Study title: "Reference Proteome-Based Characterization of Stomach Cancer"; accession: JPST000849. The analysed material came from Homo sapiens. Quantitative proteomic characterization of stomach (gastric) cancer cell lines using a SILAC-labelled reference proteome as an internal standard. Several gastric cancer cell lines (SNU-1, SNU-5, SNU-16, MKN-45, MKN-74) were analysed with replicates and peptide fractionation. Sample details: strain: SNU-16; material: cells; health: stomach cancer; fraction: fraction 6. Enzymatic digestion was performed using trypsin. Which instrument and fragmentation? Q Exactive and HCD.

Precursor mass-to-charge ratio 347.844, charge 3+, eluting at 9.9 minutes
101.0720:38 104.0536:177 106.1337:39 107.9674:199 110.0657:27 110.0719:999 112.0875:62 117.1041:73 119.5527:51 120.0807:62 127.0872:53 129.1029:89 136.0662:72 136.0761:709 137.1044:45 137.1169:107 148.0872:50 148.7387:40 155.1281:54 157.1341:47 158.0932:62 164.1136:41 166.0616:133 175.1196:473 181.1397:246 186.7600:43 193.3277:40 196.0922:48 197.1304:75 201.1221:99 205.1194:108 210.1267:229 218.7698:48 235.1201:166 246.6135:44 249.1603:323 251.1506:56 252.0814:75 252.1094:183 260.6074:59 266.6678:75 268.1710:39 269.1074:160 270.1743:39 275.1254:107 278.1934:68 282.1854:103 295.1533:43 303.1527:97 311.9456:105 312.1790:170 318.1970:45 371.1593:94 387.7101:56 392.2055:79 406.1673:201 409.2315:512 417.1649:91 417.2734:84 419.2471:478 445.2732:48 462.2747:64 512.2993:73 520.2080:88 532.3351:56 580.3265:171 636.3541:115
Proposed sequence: MHHNIPHR [99%]
Monoisotopic mass: 1040.5087 Da
Backbone bonds with an ion: 6 of 7
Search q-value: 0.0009
From protein: Citron Rho-interacting kinase (CIT, O14578)
Location: 1357-1364
Protein's organism: Homo sapiens
Measured neutral mass: 1040.510 Da
Labelled peaks:
- 110.07: H immonium
- 409.23: y3
- 175.12: y1
- 406.17: b3
- 104.05: M immonium
- 312.18: y2
- 269.11: b2
- 636.35: y5
- 205.12: y3^2
- 520.21: b4
- 392.21: y3-NH3
- 112.09: R-NH3 immonium
- 158.09: y1-NH3
- 260.61: b4^2
- 295.15: y2-NH3